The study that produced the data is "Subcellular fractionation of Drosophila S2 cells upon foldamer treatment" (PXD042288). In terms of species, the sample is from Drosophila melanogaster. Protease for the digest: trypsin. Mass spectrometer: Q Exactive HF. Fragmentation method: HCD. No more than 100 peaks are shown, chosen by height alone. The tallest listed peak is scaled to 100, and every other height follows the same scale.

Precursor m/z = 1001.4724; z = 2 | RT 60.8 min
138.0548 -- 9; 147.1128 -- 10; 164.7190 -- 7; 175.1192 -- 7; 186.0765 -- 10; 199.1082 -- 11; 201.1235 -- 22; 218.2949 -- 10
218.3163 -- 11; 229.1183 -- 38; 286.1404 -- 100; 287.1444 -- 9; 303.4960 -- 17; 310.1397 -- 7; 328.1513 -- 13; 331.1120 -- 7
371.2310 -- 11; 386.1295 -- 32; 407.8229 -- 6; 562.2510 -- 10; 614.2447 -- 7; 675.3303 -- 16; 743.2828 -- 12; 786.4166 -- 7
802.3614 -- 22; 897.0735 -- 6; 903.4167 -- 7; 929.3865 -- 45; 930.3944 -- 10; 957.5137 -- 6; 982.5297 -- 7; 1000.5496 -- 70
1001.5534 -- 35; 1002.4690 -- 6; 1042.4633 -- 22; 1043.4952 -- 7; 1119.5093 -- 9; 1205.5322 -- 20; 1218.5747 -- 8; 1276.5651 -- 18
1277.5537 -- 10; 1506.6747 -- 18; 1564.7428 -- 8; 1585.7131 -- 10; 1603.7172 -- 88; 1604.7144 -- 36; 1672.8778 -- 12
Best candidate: DLGLPTEAYISVEEVHDD, very strong, 99%
PTMs: none; Backbone bonds with an ion: 11 of 17; Protein match: 26S proteasome non-ATPase regulatory subunit 7 (Rpn8, P26270); Protein positions: 133-150; Protein's organism: Drosophila melanogaster; Precursor neutral mass: 2000.930 Da; Peptide ends: one end was not made by the enzyme
What each peak is:
199.1082 → internal-PT
201.1235 → a2
229.1183 → b2
286.1404 → b3
287.1444 → b3 iso1
310.1397 → internal-PTE-H2O
328.1513 → internal-PTE
386.1295 → y3
562.2510 → internal-PTEAY
614.2447 → y5
743.2828 → y6
802.3614 → y14++
929.3865 → y8
930.3944 → y8 iso1
1042.4633 → y9
1205.5322 → y10
1276.5651 → y11
1506.6747 → y13
1585.7131 → y14-H2O
1603.7172 → y14
1604.7144 → y14 iso1